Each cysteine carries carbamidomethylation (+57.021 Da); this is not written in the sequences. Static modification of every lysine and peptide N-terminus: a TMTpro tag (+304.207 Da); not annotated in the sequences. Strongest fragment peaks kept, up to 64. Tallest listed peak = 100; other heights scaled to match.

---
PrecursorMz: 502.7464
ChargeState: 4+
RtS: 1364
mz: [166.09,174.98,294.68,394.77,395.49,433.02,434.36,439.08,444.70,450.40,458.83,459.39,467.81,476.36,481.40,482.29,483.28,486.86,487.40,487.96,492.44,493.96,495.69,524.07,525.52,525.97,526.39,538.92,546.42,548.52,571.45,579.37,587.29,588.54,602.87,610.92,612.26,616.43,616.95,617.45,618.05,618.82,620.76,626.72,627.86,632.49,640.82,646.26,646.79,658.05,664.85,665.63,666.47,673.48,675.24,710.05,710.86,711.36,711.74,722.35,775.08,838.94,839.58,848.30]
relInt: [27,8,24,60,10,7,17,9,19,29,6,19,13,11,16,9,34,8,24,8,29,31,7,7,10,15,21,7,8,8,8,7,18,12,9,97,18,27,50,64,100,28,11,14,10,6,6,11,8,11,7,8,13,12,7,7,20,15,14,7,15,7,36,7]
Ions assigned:
  174.98 y1
  294.68 y4²⁺
  394.77 y6²⁺
  459.39 y7²⁺
  524.07 y8²⁺
  666.47 y10²⁺
  434.36 b1
  548.52 b2
  546.42 b6²⁺
  610.92 b7²⁺
  646.26 b8²⁺
  710.86 b9²⁺
  775.08 b10²⁺
  839.58 b11²⁺
  579.37 y9-H2O²⁺
Likeliest peptide: ENEREEEAEQERR
Est. probability: 99%
Elemental formula: C73[13C]7H131N25[15N]2O33
Bonds covered: 11 of 12
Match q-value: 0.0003
Organism: Mus musculus
Precursor neutral mass: 2006.956 Da
Order not shown by the fragments: R4-E5

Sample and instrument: The sample analysed here came from Mus musculus. Protease for the digest: trypsin. Instrument used: Orbitrap Eclipse. Fragmentation used: CID. The fragment scans are low resolution (about ±0.5 m/z).